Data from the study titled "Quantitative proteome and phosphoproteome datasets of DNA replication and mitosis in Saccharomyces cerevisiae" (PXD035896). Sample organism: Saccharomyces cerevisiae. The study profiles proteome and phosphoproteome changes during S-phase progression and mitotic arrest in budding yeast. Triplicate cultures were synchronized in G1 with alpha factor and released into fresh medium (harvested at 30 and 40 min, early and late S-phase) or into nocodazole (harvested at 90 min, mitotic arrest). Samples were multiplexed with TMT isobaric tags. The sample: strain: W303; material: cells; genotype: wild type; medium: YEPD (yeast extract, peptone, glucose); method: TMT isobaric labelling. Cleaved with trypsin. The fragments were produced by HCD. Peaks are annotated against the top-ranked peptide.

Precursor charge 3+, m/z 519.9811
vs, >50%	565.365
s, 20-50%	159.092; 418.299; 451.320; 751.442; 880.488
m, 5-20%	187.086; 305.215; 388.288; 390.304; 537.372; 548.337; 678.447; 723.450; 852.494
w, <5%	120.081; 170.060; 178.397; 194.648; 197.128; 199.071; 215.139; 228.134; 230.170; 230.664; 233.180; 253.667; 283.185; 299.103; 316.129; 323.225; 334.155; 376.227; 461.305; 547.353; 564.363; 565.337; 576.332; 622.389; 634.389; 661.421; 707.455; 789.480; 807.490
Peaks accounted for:
imm. F 120.081
imm. W 159.092
internal IN 228.134
y2^2+ 283.185
whole tag 305.215
internal WE 316.129
internal FW 334.155
a1 390.304
b1 418.299
y1 451.320
a2 537.372
b2-18 547.353
y2-17 548.337
b2 565.365
y3-17 661.421
y3 678.447
a3 723.450
b3 751.442
y4-18 789.480
y4 807.490
a4 852.494
b4 880.488
Candidates:
* [TMTpro]-LFWEINK[TMTpro] (99%)
Modifications: a TMTpro tag on the N-terminus and a TMTpro tag on K7; Calculated monoisotopic mass: 1556.9212 Da; Precursor error: +0.2 ppm; Cleavages seen: 6 of 6; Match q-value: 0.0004; Protein match: Protein PSP2 (PSP2, P50109); Taxon: Saccharomyces cerevisiae